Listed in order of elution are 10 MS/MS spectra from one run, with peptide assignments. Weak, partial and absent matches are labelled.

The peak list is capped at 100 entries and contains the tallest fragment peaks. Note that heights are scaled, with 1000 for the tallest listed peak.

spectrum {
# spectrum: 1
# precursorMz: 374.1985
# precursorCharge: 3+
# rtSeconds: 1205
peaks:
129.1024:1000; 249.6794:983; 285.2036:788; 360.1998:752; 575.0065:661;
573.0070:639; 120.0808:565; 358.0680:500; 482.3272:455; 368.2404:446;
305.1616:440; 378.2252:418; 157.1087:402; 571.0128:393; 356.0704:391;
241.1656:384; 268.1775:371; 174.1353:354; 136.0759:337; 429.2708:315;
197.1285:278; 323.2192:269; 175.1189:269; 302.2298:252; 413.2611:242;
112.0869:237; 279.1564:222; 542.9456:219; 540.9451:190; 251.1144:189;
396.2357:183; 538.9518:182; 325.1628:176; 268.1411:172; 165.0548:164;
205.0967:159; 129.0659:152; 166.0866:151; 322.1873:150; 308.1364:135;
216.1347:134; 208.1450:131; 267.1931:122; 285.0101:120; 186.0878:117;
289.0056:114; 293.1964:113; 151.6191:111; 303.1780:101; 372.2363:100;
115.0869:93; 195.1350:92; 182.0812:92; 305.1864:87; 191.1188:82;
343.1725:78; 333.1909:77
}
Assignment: unknown
Neutral mass: 1119.574 Da

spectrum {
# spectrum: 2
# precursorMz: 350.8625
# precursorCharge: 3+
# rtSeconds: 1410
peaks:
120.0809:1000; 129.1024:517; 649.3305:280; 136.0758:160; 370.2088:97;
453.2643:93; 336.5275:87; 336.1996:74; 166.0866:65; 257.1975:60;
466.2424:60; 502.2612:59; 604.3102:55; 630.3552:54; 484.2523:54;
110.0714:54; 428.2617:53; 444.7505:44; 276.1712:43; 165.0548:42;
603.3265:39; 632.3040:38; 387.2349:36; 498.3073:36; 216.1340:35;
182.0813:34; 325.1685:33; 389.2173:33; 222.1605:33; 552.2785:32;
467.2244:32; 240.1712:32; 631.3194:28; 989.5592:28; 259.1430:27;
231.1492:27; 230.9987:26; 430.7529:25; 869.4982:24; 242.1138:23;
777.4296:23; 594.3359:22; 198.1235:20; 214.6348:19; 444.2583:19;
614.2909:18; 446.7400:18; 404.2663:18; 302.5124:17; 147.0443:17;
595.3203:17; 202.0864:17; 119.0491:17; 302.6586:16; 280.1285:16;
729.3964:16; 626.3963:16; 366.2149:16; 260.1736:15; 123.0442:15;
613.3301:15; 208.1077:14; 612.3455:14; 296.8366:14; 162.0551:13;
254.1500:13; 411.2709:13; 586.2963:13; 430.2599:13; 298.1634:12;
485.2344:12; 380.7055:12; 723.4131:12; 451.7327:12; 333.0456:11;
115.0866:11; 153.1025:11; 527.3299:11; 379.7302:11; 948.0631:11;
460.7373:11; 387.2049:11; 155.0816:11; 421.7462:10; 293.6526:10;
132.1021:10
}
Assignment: KKGNVFPNF [0.45]
Neutral mass: 1049.566 Da
Matched peaks: 120.0809 = F immonium, 129.1024 = b2^2, 166.0866 = y1, 214.6348 = b4^2, 240.1712 = b2-NH3, 257.1975 = b2, 280.1285 = y2, 428.2617 = b4, 527.3299 = b5
Probably mixed in: FKKPGSKNF, charge 3, m/z 351.54; its peaks: 276.1712 = b2, 404.2663 = b3, 552.2785 = y5, 649.3305 = y6, 777.4296 = y7

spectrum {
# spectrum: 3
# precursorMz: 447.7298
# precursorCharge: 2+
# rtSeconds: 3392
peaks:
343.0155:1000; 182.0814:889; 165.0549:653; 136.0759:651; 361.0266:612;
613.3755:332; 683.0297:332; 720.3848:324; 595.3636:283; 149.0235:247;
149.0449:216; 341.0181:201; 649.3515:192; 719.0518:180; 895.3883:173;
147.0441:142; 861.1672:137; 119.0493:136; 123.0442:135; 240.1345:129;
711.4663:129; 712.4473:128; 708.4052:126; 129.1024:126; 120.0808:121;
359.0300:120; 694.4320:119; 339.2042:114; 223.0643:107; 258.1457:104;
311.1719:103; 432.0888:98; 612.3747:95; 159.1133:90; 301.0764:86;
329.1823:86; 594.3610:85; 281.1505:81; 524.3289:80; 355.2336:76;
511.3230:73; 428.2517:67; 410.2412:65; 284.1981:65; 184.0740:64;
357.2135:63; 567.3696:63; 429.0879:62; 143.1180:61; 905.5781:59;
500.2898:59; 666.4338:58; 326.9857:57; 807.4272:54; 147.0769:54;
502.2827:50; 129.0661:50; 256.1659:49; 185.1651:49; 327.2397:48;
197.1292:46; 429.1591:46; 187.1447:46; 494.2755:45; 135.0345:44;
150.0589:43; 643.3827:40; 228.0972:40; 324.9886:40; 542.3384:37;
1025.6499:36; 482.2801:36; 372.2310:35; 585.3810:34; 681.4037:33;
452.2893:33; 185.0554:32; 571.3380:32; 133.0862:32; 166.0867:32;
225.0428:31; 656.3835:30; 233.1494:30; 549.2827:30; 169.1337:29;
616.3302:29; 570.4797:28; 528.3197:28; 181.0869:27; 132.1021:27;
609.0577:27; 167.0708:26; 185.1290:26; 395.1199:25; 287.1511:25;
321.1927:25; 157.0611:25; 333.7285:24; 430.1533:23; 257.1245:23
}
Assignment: unassigned
Neutral mass: 893.445 Da

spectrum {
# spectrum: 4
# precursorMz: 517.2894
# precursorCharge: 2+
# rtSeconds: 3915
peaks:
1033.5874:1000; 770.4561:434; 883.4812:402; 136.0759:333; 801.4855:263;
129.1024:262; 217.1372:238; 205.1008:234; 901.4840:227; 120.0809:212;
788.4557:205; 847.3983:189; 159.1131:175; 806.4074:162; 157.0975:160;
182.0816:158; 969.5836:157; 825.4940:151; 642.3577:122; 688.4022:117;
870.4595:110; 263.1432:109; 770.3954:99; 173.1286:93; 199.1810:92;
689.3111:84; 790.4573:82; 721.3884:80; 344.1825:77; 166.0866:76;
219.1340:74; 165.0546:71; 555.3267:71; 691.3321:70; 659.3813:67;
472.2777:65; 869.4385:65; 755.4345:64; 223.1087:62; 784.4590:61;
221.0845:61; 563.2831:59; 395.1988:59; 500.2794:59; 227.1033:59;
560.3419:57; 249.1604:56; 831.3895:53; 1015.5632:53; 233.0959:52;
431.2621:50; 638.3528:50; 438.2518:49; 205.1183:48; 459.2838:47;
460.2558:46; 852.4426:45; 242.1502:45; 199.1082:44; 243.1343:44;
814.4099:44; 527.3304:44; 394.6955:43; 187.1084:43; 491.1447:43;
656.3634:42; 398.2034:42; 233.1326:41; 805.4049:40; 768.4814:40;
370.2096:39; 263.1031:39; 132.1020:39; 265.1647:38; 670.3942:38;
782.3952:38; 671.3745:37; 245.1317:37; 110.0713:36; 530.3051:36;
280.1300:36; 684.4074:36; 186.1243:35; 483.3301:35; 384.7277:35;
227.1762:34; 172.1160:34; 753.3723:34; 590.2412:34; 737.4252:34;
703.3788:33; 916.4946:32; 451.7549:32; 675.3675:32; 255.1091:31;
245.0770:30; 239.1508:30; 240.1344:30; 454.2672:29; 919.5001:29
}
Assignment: TMLQKLNSV [0.90]
Error: +0.5 ppm; Neutral mass: 1032.564 Da
Matched peaks: 187.1084 = y2-H2O, 205.1008 = a2, 205.1183 = y2, 233.0959 = b2, 560.3419 = y5, 670.3942 = y6-H2O, 671.3745 = y6-NH3, 688.4022 = y6, 784.4590 = y7-NH3, 801.4855 = y7, 916.4946 = b8

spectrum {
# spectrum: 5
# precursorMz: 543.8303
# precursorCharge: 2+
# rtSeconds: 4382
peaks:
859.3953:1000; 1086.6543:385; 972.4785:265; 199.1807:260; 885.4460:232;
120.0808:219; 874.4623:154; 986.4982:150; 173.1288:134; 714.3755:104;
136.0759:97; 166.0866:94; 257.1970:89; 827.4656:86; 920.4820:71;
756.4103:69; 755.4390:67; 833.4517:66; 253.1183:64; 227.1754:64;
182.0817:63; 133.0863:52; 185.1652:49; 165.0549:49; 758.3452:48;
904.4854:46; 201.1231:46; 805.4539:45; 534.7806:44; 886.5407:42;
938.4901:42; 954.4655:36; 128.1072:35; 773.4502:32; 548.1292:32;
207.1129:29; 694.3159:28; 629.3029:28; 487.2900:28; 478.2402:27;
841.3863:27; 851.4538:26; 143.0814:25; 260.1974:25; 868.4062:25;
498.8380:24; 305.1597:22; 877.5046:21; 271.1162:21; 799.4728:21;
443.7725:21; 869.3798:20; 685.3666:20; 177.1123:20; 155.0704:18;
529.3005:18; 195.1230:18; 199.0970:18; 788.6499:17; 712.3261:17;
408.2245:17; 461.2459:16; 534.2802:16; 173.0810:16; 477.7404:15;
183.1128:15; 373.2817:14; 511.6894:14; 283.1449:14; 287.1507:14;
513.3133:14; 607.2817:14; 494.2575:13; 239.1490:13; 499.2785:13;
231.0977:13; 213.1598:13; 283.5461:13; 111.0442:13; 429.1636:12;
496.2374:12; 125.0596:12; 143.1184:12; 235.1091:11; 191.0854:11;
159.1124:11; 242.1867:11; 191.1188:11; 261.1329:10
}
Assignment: SLIERDLKL [0.45]
Neutral mass: 1085.646 Da
Matched peaks: 173.1288 = a2, 183.1128 = b2-H2O, 201.1231 = b2, 242.1867 = y2-H2O, 260.1974 = y2, 373.2817 = y3, 443.7725 = y7^2, 714.3755 = b6, 755.4390 = y6-H2O, 773.4502 = y6, 799.4728 = a7, 827.4656 = b7, 886.5407 = y7, 1086.6543 = parent
Probably mixed in: ILTERGYSF, charge 2, m/z 543.29; its peaks: 166.0866 = y1, 227.1754 = b2, 253.1183 = y2, 629.3029 = y5, 758.3452 = y6, 833.4517 = b7, 859.3953 = y7, 920.4820 = b8, 972.4785 = y8

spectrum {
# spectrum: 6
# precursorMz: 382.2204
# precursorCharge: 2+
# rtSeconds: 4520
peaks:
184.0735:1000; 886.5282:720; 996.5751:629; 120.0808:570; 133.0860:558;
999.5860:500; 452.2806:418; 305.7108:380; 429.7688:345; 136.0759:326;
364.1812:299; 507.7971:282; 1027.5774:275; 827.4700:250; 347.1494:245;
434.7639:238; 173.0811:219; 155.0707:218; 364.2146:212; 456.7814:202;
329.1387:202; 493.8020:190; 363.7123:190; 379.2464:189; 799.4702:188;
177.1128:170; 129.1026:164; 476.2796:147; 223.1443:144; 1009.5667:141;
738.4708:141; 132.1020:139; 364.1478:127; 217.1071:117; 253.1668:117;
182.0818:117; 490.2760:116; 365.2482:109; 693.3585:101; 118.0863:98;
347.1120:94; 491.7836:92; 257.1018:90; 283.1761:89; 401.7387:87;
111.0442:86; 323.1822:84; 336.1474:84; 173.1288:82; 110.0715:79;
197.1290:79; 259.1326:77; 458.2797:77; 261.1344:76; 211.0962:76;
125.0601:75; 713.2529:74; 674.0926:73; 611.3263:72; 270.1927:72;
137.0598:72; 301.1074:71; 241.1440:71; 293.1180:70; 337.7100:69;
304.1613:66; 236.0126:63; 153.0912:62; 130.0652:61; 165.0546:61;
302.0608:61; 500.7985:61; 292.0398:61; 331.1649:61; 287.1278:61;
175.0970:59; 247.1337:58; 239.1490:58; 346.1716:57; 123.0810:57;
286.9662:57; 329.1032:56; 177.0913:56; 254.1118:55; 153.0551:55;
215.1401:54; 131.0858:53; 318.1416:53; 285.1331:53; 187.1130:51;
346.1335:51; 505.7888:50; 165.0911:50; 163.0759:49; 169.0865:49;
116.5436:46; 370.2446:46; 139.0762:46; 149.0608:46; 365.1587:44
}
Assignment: no confident match
Neutral mass: 762.426 Da

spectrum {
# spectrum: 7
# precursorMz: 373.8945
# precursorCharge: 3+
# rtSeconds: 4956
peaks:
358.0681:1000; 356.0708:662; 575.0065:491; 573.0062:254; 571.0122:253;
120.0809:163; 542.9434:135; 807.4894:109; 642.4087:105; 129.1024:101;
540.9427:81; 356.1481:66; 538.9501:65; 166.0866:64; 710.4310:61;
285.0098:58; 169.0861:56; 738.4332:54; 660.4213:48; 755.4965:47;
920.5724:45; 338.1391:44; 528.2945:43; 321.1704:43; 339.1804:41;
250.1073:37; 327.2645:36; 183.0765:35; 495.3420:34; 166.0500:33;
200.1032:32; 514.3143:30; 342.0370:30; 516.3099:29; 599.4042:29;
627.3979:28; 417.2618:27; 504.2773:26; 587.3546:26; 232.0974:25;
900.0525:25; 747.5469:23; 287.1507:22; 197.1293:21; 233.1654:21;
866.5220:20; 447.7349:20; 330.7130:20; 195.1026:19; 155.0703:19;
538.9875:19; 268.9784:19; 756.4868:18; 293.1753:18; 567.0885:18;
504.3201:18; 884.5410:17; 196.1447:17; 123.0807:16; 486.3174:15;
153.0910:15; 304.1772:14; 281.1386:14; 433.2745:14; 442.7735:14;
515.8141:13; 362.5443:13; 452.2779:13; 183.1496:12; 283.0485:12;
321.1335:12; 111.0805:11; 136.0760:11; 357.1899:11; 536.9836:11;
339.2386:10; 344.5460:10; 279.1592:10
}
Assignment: AQIFRPLKF [0.90]
Error: +1.4 ppm; Neutral mass: 1118.662 Da
Matched peaks: 120.0809 = F immonium, 166.0866 = y1, 183.0765 = b2-NH3, 200.1032 = b2, 330.7130 = y5^2, 452.2779 = y7-NH3^2, 504.3201 = y4, 516.3099 = y8-NH3^2, 660.4213 = y5, 807.4894 = y6, 920.5724 = y7

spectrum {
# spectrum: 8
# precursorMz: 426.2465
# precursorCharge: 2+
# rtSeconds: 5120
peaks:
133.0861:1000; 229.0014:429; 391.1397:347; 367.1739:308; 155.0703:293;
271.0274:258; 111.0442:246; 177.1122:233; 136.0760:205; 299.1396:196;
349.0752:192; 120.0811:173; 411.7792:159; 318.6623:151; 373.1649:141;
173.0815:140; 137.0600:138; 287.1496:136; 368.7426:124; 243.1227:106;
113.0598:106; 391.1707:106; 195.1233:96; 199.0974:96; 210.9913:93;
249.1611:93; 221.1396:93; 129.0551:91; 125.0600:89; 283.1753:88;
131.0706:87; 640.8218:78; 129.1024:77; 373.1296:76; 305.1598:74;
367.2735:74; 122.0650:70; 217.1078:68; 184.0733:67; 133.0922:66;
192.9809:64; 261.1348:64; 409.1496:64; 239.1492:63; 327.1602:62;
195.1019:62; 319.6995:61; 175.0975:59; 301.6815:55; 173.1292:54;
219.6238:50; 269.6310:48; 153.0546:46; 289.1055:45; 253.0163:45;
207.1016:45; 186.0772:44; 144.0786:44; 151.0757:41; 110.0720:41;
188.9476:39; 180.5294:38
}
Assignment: not identified
Neutral mass: 850.478 Da

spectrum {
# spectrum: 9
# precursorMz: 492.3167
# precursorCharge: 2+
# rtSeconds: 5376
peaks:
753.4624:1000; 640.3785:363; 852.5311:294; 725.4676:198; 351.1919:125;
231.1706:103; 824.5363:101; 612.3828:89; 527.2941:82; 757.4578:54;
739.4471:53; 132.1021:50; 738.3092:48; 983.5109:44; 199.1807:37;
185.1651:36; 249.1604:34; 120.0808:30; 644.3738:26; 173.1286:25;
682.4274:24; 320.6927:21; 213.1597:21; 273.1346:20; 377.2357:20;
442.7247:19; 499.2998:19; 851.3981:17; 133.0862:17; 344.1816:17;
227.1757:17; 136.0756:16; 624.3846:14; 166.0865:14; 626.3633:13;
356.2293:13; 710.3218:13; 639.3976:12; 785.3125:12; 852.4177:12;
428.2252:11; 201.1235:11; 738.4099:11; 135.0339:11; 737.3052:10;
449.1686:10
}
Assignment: AAREVILVL [0.90]
Error: +1.4 ppm; Neutral mass: 982.619 Da
Matched peaks: 132.1021 = y1, 199.1807 = int IL-CO, 213.1597 = y2-H2O, 227.1757 = int IL, 231.1706 = y2, 320.6927 = b6^2, 377.2357 = b7^2, 428.2252 = b4, 499.2998 = a5, 527.2941 = b5, 612.3828 = a6, 640.3785 = b6, 725.4676 = a7, 753.4624 = b7, 824.5363 = a8, 852.5311 = b8

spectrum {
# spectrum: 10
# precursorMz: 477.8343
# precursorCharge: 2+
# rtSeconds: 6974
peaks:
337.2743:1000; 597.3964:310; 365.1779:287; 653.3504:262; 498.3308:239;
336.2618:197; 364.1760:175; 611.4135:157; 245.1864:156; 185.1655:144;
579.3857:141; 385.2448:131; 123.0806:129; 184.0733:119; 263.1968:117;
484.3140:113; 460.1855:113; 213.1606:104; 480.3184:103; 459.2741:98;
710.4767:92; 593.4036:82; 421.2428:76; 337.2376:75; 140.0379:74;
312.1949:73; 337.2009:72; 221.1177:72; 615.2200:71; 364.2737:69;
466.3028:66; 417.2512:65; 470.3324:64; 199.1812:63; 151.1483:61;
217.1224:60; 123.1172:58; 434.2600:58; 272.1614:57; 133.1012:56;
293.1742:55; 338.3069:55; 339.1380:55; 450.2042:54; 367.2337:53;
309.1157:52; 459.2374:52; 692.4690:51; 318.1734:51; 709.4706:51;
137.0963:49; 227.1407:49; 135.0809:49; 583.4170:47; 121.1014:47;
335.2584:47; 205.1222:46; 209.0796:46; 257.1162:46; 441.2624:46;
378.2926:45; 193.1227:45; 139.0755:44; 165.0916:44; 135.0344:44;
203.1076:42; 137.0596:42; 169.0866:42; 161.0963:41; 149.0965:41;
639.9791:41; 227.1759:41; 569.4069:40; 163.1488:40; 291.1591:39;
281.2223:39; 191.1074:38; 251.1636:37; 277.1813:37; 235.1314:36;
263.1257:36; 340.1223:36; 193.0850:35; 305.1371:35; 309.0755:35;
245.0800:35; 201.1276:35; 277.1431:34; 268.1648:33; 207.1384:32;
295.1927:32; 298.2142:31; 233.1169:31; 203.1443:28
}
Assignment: SIAIVLLLL [0.65]; or LLASVLLLL [0.15]
The fragments do not clearly separate these candidates.
Neutral mass: 953.654 Da
Matched peaks, assuming the first: 227.1759 = y2-H2O, 245.1864 = y2, 272.1614 = b3, 367.2337 = b4-H2O, 385.2448 = b4, 466.3028 = b5-H2O, 484.3140 = b5, 569.4069 = a6, 579.3857 = b6-H2O, 597.3964 = b6, 692.4690 = b7-H2O, 710.4767 = b7

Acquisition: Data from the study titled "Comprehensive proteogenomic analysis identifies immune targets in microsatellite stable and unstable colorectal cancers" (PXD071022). The sample material stems from Homo sapiens. Sample details: material: primary tumor tissue (colon); clinical group: colorectal adenocarcinoma; extract: HLA class I peptides (W6/32 immunoprecipitation). Measurement was carried out with no protease digestion. The experiment used Orbitrap Ascend as its mass spectrometer.